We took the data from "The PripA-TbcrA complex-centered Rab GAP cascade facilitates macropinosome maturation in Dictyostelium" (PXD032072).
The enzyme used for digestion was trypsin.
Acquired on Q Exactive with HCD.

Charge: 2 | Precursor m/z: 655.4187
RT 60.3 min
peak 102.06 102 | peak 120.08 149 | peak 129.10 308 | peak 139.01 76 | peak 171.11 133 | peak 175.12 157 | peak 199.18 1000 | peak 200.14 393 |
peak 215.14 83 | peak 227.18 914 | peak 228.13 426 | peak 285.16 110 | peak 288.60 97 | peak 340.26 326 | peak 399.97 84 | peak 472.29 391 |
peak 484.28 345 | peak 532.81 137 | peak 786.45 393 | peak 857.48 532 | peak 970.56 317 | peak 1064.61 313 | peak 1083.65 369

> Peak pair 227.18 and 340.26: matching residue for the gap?
Observed 113.08, residue mass 113.08, matched to leucine or isoleucine (L/I).

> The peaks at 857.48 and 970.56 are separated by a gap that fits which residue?
The match is leucine or isoleucine (L/I): gap 113.08, residue mass 113.08.

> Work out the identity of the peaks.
{"y1 +R": 175.12, "y4 +PSI": 472.29, "y7 +SNL": 786.45, "y8 +A": 857.48, "y9 +L": 970.56, "y10 +L": 1083.65, "b2 +LI": 227.18, "b3 +L": 340.26, "a2": 199.18, "internal NL-CO": 200.14, "internal NL": 228.13}

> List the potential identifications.
LILLASNLPSIR
P(correct): 0.99

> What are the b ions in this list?
b2 and b3.

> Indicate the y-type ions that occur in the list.
y1, y4, y7, y8, y9 and y10.

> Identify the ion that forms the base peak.
What appears at m/z 199.18 is a2, namely the first 2 residues (LI), charge 1+, minus CO.

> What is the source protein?
Large ribosomal subunit protein eL30 (rpl30, Q55BS9), residues 45 to 56.